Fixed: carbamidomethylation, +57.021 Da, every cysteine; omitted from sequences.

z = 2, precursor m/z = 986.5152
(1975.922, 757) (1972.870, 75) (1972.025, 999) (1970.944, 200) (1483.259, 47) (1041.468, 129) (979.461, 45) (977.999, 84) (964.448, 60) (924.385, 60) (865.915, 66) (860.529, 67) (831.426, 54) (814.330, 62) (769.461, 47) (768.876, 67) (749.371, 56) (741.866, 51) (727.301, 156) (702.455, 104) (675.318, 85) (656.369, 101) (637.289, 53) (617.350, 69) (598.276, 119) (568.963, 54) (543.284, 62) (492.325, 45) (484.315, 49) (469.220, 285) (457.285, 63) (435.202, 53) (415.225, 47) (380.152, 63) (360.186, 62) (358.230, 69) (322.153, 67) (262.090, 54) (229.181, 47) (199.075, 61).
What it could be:
  [Formyl]-GHVFEESQVAGTPIFVVK: 0.35
Measured neutral mass: 1971.016 Da
Peaks accounted for:
- 322.15: b3
- 457.29: y9-H2O^2
- 469.22: b4
- 492.33: y4
- 675.32: b13-H2O^2
- 702.46: y6
- 727.30: b6
- 814.33: b7
- 860.53: y8
- 924.39: b8-H2O
- 978.00: parent-NH3^2
- 1041.47: b9
- 1972.03: parent

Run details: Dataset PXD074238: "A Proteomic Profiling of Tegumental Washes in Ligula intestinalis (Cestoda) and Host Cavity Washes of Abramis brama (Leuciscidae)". Sample details: extract: PBS wash with protease inhibitors. The protease here was trypsin. The experiment used timsTOF Pro as its mass spectrometer.